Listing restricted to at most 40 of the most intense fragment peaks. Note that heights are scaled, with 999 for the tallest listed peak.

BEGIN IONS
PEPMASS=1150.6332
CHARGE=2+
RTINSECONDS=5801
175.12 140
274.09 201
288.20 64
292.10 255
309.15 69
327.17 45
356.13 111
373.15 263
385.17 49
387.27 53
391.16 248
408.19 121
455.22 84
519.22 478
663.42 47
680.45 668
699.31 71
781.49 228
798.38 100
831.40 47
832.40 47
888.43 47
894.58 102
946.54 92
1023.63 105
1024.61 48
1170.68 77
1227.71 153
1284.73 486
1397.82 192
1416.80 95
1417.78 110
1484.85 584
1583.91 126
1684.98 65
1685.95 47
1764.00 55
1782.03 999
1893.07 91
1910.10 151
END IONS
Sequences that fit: {"(cam)-M(ox)SVQPTVSLGGFEITPPVVLR": 0.40}
Labelled peaks:
- y1, 175.12
- y2, 288.20
- y3, 387.27
- y6, 680.45
- y7, 781.49
- y8, 894.58
- y9, 1023.63
- y10, 1170.68
- y11, 1227.71
- y12, 1284.73
- y13, 1397.82
- y14, 1484.85
- y15, 1583.91
- y16, 1684.98
- y17, 1782.03
- y18, 1910.10
- b2, 292.10
- b3, 391.16
- b4, 519.22
- y6-NH3, 663.42
- y17-H2O, 1764.00
- y18-NH3, 1893.07
- y18-H2O^2+, 946.54
- b2-H2O, 274.09
- b3-CH4SO, 327.17
- b3-H2O, 373.15
- b4-CH4SO, 455.22
- b6-H2O, 699.31
- b7-H2O, 798.38

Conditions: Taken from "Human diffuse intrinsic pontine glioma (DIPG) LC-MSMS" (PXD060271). The analysed material came from Homo sapiens. Protease for the digest: trypsin. Acquisition: HCD on Q Exactive HF.